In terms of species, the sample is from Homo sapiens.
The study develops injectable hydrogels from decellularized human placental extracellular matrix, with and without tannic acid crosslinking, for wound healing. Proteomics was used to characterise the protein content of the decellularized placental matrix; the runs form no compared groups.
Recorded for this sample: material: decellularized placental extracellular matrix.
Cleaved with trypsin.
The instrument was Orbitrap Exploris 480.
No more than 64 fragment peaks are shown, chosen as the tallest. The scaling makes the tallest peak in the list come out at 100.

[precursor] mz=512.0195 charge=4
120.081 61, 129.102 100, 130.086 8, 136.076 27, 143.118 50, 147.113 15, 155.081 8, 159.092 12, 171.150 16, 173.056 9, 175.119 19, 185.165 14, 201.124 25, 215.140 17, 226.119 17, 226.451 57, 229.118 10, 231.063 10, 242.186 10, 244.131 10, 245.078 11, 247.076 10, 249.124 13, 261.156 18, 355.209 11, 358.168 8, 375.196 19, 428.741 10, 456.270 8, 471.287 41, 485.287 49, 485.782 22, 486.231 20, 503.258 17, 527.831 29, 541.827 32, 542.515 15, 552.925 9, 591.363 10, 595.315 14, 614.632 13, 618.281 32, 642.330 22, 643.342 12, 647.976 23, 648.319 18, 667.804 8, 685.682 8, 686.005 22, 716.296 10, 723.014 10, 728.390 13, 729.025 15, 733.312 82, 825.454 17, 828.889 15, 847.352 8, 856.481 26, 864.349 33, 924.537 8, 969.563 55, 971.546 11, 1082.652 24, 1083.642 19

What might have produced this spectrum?
1. IKKLEDEILVMDDQNNK [99%]

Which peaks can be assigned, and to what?
129.10  y1-H2O
733.31  y6
969.56  b8
485.29  b8²⁺
864.35  y7
541.83  b9²⁺
618.28  y5
856.48  b7
1082.65  b9
486.23  y4-NH3
375.20  y3
261.16  y2
503.26  y4
147.11  y1
242.19  b2
244.13  y2-NH3
428.74  b7²⁺
591.36  b10²⁺
716.30  y6-NH3
130.09  y1-NH3
358.17  y3-NH3

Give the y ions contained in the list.
y1, y2, y3, y4, y5, y6 and y7.